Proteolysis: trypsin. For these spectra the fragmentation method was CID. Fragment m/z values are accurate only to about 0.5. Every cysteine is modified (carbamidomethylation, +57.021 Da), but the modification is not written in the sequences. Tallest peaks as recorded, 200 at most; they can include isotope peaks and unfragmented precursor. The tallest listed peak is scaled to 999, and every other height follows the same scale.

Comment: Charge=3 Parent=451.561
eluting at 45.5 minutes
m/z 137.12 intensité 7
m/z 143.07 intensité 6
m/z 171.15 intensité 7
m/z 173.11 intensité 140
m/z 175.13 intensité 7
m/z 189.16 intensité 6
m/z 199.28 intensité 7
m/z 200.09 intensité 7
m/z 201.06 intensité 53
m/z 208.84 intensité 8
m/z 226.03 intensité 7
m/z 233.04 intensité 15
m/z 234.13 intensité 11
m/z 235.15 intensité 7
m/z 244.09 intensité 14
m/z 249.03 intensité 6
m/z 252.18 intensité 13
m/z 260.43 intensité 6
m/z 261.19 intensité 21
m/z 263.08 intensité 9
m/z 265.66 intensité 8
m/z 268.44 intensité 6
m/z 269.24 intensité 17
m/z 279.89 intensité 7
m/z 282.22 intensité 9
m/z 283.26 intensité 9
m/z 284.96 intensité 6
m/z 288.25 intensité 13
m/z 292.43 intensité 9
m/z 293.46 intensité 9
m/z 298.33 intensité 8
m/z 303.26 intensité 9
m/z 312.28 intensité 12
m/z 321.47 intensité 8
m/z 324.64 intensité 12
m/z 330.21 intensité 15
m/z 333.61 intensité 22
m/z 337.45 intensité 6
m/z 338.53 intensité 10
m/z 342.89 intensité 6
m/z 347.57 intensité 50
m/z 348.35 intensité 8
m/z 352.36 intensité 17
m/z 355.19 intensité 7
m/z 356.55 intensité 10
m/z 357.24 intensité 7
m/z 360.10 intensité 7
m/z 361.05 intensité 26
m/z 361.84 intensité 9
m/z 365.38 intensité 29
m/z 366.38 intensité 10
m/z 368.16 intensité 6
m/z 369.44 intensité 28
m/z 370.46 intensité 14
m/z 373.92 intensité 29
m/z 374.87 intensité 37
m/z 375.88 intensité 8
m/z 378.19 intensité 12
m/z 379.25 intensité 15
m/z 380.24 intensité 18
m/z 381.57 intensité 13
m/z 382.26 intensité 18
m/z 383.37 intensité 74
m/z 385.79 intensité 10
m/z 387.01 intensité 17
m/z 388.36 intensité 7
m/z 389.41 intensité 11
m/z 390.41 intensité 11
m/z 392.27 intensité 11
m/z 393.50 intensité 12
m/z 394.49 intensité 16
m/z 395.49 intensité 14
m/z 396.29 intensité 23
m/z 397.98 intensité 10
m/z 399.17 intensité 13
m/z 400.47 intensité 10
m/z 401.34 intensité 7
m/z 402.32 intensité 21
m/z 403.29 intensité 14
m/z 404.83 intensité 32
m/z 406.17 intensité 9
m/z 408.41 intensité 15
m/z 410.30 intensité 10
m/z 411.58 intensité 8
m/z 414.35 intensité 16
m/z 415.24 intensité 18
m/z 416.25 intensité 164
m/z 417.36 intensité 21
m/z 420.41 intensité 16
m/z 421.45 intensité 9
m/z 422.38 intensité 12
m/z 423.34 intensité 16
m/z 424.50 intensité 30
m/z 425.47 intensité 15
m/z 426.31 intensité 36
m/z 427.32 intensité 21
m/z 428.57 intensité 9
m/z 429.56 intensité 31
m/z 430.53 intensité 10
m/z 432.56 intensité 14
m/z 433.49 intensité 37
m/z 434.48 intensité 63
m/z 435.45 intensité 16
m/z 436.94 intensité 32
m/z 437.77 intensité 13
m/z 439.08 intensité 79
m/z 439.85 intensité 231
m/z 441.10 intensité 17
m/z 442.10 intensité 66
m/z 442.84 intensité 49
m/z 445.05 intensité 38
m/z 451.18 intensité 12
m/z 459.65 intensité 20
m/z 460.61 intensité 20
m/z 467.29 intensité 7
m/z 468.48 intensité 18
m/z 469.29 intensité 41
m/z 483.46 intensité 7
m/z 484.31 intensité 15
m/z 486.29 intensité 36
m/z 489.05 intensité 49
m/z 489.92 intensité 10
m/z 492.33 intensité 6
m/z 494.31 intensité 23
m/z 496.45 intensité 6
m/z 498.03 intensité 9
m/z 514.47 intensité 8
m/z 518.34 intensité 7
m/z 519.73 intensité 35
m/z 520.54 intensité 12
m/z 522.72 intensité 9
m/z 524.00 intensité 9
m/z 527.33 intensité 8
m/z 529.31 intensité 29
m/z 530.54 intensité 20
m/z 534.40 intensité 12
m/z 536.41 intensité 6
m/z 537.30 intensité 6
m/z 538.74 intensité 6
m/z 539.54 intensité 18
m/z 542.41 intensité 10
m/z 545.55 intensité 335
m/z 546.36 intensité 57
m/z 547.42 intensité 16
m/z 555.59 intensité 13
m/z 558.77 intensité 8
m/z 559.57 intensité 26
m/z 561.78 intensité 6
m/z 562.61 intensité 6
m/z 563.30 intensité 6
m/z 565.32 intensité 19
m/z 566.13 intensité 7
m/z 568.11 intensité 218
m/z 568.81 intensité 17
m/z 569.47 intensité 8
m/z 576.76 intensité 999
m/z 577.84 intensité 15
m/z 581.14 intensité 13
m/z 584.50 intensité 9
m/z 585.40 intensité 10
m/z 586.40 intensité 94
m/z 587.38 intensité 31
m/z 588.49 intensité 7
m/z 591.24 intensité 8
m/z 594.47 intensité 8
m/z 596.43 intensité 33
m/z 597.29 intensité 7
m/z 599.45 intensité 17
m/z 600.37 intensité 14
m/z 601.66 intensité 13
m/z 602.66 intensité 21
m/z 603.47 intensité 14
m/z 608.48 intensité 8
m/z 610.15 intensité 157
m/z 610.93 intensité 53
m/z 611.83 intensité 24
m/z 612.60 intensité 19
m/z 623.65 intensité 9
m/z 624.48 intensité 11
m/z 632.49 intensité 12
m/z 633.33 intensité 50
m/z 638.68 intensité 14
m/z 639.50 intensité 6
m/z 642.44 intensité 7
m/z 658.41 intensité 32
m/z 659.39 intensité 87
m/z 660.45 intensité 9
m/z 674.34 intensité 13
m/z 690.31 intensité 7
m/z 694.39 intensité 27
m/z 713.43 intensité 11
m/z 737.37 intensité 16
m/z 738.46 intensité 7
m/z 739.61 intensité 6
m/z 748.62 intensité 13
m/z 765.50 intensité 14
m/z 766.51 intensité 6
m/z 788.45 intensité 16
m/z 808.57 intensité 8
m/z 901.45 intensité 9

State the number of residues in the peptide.
Peptide length = 11 residues.

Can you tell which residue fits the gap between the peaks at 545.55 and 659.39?
Peak-to-peak difference 113.84; matches asparagine (N), residue mass 114.04.

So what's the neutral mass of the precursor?
With 1.00728 as the proton mass, (m/z − 1.00728) × 3 = 1351.661 Da.

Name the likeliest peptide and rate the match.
{"SLNHIENEFNK(+8.01)": "99%"}

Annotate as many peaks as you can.
m/z 416.25: y3
m/z 545.55: y4
m/z 659.39: y5
m/z 576.76: y9²⁺
m/z 633.33: y10²⁺
m/z 201.06: b2
m/z 694.39: b6
m/z 404.83: b7²⁺
m/z 469.29: b8²⁺
m/z 173.11: a2
m/z 568.11: y9-H2O²⁺ or y9-NH3²⁺
m/z 417.36: y3 M+1
m/z 546.36: y4 M+1
m/z 660.45: y5 M+1